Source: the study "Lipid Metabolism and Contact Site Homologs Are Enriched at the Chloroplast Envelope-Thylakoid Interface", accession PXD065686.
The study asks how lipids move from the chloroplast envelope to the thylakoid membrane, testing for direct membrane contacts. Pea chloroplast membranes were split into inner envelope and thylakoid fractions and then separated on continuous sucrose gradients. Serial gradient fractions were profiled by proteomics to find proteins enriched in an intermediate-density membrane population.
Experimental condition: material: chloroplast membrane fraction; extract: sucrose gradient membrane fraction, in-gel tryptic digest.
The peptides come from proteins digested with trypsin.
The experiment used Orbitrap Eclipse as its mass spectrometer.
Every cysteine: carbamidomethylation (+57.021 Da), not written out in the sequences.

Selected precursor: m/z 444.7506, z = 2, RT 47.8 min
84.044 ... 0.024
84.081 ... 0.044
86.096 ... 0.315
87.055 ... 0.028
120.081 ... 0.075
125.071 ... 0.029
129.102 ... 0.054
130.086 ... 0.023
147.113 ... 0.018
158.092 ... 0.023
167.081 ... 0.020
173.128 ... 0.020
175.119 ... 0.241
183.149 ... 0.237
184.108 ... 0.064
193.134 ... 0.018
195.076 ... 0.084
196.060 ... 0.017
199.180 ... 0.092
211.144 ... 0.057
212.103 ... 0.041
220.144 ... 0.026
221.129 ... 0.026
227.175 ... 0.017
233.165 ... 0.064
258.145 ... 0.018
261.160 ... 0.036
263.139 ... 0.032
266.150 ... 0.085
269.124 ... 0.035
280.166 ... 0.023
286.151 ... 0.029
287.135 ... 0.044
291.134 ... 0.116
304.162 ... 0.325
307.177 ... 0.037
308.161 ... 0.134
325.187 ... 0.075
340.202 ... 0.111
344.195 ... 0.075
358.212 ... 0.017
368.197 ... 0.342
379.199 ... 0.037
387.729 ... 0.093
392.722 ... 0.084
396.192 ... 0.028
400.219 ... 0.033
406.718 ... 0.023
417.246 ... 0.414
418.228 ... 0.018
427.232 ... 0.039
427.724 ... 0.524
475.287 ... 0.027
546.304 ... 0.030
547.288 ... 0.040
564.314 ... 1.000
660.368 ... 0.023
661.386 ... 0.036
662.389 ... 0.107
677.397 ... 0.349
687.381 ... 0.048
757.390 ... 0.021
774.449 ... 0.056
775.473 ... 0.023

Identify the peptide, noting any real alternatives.
NPIFLER
ID confidence: firm, 99%

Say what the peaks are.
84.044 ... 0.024 [E-H2O immonium]
84.081 ... 0.044 [n/a]
86.096 ... 0.315 [L/I immonium]
87.055 ... 0.028 [a1]
120.081 ... 0.075 [F immonium]
125.071 ... 0.029 [n/a]
129.102 ... 0.054 [n/a]
130.086 ... 0.023 [n/a]
147.113 ... 0.018 [n/a]
158.092 ... 0.023 [y1-NH3]
167.081 ... 0.020 [n/a]
173.128 ... 0.020 [n/a]
175.119 ... 0.241 [y1]
183.149 ... 0.237 [internal PI-CO]
184.108 ... 0.064 [a2]
193.134 ... 0.018 [n/a]
195.076 ... 0.084 [b2-NH3]
196.060 ... 0.017 [n/a]
199.180 ... 0.092 [n/a]
211.144 ... 0.057 [internal PI]
212.103 ... 0.041 [b2]
220.144 ... 0.026 [n/a]
221.129 ... 0.026 [n/a]
227.175 ... 0.017 [n/a]
233.165 ... 0.064 [internal IF-CO]
258.145 ... 0.018 [n/a]
261.160 ... 0.036 [internal IF]
263.139 ... 0.032 [n/a]
266.150 ... 0.085 [n/a]
269.124 ... 0.035 [n/a]
280.166 ... 0.023 [n/a]
286.151 ... 0.029 [y2-H2O]
287.135 ... 0.044 [y2-NH3]
291.134 ... 0.116 [n/a]
304.162 ... 0.325 [y2]
307.177 ... 0.037 [b3-H2O]
308.161 ... 0.134 [b3-NH3]
325.187 ... 0.075 [b3]
340.202 ... 0.111 [n/a]
344.195 ... 0.075 [n/a]
358.212 ... 0.017 [internal PIF]
368.197 ... 0.342 [n/a]
379.199 ... 0.037 [n/a]
387.729 ... 0.093 [y6^2]
392.722 ... 0.084 [n/a]
396.192 ... 0.028 [n/a]
400.219 ... 0.033 [y3-NH3]
406.718 ... 0.023 [n/a]
417.246 ... 0.414 [y3]
418.228 ... 0.018 [n/a]
427.232 ... 0.039 [n/a]
427.724 ... 0.524 [n/a]
475.287 ... 0.027 [n/a]
546.304 ... 0.030 [y4-H2O]
547.288 ... 0.040 [y4-NH3]
564.314 ... 1.000 [y4]
660.368 ... 0.023 [y5-NH3]
661.386 ... 0.036 [n/a]
662.389 ... 0.107 [n/a]
677.397 ... 0.349 [y5]
687.381 ... 0.048 [n/a]
757.390 ... 0.021 [n/a]
774.449 ... 0.056 [y6]
775.473 ... 0.023 [n/a]

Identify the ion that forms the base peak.
m/z 564.314 = y4; the last 4 residues (FLER), charge 1+.